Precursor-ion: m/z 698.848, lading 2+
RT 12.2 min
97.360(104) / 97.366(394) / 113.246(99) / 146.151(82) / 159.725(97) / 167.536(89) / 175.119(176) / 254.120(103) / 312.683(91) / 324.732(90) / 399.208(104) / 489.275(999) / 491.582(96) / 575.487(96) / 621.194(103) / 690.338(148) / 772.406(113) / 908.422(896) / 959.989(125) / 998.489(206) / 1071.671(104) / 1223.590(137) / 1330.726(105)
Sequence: GANRPEAPDQSVR
Chance of being right: 90%
Lower-ranked matches: none
Mods: none
Elemental formula: C56H93N21O21
Calculated monoisotopic mass: 1395.6855 Da
Share of listed intensity explained: 55%
Bonds covered: 3 of 12
Protein: 3-hydroxyacyl-CoA dehydrogenase (Pden_2871, A1B611)
Species: Paracoccus denitrificans
Order not shown by the fragments: G1-R4, P5-D9, Q10-V12
Peak annotations:
489.275 → y4
908.422 → b9
998.489 → y9
175.119 → y1
690.338 → prec-NH3²⁺
399.208 → b4

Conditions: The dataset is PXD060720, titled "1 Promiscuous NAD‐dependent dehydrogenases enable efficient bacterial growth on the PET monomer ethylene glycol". Organism of origin: Paracoccus denitrificans SD1. The digest was prepared with trypsin. Recorded with HCD fragmentation (instrument: Orbitrap Exploris 480).